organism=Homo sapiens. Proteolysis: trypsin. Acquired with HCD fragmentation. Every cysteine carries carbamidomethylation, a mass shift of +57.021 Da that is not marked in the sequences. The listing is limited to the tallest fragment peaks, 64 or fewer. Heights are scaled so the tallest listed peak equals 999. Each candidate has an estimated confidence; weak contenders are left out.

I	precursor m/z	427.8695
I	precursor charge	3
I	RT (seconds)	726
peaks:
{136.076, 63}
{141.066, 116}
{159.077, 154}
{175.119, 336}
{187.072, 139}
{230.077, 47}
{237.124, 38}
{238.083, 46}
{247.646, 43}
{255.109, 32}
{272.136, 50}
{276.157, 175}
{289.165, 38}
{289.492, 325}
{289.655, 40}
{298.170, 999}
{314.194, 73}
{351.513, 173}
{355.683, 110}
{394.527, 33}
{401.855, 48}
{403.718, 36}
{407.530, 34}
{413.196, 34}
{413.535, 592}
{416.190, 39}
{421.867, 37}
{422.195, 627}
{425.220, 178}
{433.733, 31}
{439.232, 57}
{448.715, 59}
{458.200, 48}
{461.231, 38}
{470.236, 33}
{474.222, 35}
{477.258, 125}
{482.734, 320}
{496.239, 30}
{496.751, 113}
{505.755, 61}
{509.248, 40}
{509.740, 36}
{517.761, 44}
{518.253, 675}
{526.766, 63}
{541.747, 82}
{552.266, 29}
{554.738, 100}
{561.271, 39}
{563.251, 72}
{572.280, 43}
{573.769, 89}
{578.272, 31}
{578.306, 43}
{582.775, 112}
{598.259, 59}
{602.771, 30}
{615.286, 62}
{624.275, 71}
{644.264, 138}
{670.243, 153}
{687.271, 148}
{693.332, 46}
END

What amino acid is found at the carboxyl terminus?
Arginine, written R.

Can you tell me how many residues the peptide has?
Length: 10 residues.

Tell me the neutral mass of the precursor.
1280.587 Da, found by subtracting 1.00728 from the m/z and multiplying the difference by 3.

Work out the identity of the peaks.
{"y1+ +R": 175.119, "y3++ +YR": 247.646, "y4++ +T": 298.170, "y5++ +D": 355.683, "y6++ +R": 433.733, "y8++ +AD": 526.766, "y8+++": 351.513, "y9+++ +E": 394.527, "b2+ +(carb)-GE": 230.077, "b6+": 687.271, "y2-NH3+": 314.194, "y3-NH3+": 477.258, "y4-NH3+": 578.306, "y4-H2O++": 289.165, "y4-NH3++": 289.655, "y5-NH3+": 693.332, "y6-NH3++": 425.220, "y7-NH3++": 482.734, "y8-H2O++": 517.761, "y8-NH3++": 518.253, "y9-NH3++": 582.775, "b6-NH3+": 670.243, "prec-H2O+++": 421.867, "prec-NH3+++": 422.195, "internal AD-CO": 159.077, "internal AD": 187.072, "internal DR": 272.136, "internal ADRD": 458.200, "Imm-Y": 136.076}

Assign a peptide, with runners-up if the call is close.
(carb)-GEADRDTYRR (confidence 0.99)